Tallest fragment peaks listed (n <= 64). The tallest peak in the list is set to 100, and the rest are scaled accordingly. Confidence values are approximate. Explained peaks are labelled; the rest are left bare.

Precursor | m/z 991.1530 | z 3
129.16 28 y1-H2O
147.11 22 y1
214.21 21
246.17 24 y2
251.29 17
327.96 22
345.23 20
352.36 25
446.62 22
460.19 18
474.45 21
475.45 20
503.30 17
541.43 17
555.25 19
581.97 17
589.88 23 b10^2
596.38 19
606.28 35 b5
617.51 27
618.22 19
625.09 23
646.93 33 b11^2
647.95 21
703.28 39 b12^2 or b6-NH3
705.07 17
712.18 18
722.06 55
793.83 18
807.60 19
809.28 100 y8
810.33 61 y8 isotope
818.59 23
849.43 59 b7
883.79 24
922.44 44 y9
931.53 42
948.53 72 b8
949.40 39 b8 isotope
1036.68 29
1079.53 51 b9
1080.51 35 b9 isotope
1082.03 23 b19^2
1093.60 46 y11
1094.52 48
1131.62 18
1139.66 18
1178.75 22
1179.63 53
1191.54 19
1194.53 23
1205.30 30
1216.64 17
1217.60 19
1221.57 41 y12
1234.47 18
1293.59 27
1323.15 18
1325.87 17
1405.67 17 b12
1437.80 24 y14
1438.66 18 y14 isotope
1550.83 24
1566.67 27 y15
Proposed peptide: LHQNLNEVMVNLESEQGNLSTNSSSVK
Probability correct: 0.99
PTMs: none | Calculated mass: 2970.4353 Da | Precursor error: +0.6 ppm | Bond coverage: 14 of 26 | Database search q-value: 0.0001 | Protein: Myc box-dependent-interacting protein 1 (bin1.S, A0A8J1LVQ7)

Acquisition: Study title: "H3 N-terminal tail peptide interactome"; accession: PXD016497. Source species: Xenopus laevis. Experimental condition: material: egg extract; extract: biotinylated H3.3 N-terminal tail peptide pull-down, streptavidin beads. Digestion protease: trypsin. Recorded with HCD fragmentation (instrument: Orbitrap Fusion). Expect fragment mass errors of up to 0.5 m/z.